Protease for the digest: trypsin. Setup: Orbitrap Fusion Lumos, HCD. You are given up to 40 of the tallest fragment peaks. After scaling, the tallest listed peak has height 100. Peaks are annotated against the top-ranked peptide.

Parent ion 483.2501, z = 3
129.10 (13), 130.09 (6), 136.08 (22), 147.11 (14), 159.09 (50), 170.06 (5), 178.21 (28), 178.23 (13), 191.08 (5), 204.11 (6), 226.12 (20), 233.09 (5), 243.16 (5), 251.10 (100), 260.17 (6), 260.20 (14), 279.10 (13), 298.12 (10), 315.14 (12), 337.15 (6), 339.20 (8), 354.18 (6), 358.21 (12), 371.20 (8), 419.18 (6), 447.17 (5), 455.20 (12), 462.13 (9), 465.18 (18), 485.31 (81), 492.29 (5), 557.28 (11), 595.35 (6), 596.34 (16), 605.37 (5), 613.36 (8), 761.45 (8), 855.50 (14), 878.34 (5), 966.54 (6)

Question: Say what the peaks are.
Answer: 147.11 (y1) | 260.20 (y2) | 485.31 (y4) | 243.16 (y4^2+) | 613.36 (y5) | 855.50 (y6) | 492.29 (y7^2+) | 279.10 (b2) | 465.18 (b3) | 129.10 (y1-H2O) | 130.09 (y1-NH3) | 596.34 (y5-NH3) | 966.54 (y7-NH3) | 447.17 (b3-H2O) | 251.10 (a2) | 226.12 (int QP) | 315.14 (int WQ) | 339.20 (int PQL) | 371.20 (int QK(gg)) | 557.28 (int WQK(gg)) | 136.08 (immonium Y) | 159.09 (immonium W)

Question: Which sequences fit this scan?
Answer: DYWQK(gg)QPQLK
Confidence in the match: 0.99

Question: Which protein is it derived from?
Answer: Uncharacterized protein C3orf38 (C3orf38, Q5JPI3), residues 97 to 106.

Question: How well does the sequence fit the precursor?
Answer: Calculated m/z: 483.2491; error: +2.0 ppm.